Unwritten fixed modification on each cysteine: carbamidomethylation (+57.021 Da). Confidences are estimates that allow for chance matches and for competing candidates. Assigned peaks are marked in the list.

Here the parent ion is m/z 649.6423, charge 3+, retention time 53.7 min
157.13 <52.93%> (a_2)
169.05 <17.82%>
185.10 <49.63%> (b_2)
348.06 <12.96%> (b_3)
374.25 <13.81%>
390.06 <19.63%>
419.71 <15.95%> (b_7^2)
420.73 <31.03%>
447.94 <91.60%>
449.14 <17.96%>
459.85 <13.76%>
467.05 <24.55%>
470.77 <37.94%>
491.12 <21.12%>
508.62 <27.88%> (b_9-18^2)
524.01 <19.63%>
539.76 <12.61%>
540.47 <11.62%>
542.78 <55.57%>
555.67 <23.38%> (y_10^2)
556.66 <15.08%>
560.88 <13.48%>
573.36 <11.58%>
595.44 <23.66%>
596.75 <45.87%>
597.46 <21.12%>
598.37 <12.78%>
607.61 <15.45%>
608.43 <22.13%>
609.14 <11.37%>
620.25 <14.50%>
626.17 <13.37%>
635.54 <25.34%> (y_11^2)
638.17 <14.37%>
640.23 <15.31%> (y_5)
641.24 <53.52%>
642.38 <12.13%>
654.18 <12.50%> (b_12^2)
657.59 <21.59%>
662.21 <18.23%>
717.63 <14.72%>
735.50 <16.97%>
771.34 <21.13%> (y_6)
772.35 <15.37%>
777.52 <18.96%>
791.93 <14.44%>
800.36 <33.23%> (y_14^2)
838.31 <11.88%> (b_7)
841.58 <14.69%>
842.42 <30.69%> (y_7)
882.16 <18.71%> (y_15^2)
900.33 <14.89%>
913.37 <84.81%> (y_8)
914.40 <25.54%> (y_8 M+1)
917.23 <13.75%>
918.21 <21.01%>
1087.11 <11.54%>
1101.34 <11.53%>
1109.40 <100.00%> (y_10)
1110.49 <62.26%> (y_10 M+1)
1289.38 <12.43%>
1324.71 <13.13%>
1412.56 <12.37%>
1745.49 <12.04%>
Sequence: IAYTDNCPVAAMQHVEK (high)
Mods: only the fixed ones | Elemental formula: C83H131N23O27S2 | Precursor error: +1.3 ppm | Organism: Filifactor alocis | Observed mass: 1945.905 Da | Order taken from the database: I1-A2, T4-N6, P8-V9, Q13-K17

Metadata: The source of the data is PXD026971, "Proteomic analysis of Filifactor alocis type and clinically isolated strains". The sample was obtained from Filifactor alocis. Plate-grown cells (FAA, anaerobic, 3 days) suspended in PBS, digested with PreOmics iST kit; nano-LC C18 (EASY-Spray) 110 min gradient, Orbitrap Fusion DDA, HCD ion trap MS/MS; pooled reference sample for Progenesis label-free quantification. The protease used was trypsin. Mass spectrometer Orbitrap Fusion, fragmentation HCD. Fragment masses are of low resolution, good to about 0.5 m/z.